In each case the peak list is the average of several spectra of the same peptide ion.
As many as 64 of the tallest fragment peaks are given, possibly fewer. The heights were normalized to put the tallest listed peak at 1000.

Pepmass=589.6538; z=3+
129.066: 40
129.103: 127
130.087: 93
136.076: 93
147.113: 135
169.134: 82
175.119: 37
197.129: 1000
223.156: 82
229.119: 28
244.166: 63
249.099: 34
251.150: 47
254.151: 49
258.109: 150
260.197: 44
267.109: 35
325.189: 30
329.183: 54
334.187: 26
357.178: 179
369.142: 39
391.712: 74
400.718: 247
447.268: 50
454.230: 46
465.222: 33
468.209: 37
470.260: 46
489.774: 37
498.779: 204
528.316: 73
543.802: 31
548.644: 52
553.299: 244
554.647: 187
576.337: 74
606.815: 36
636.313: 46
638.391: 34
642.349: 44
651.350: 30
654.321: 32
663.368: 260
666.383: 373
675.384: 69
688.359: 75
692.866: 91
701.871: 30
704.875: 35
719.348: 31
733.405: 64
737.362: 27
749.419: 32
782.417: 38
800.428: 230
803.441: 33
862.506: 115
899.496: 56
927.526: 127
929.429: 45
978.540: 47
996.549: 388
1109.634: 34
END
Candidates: {"LM[Carbamidomethyl]GAEVIPVHSGSATLK": 0.60, "[Carbamidomethyl]-LMGAEVIPVHSGSATLK": 0.35}
The fragments leave the site open.
Taxon: Escherichia coli
Ions assigned (first sequence):
| m/z | ion |
|---|---|
| 129.103 | y(1)-H2O |
| 130.087 | y(1)-NH3 |
| 147.113 | y(1) |
| 258.109 | int(GAE) |
| 260.197 | y(2) |
| 334.187 | int(PVH) |
| 357.178 | int(GAEV) |
| 391.712 | y(8)-H2O++ |
| 400.718 | y(8)++ |
| 447.268 | int(IPVH) |
| 470.260 | y(14)+++ |
| 489.774 | y(10)-H2O++ |
| 498.779 | y(10)++ |
| 576.337 | y(6) |
| 663.368 | y(7) |
| 733.405 | y(15)++ |
| 782.417 | y(8)-H2O |
| 800.428 | y(8) |
| 899.496 | y(9) |
| 978.540 | y(10)-H2O |
| 996.549 | y(10) |
| 1109.634 | y(11) |

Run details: Organism: Escherichia coli. Fragmentation used: HCD.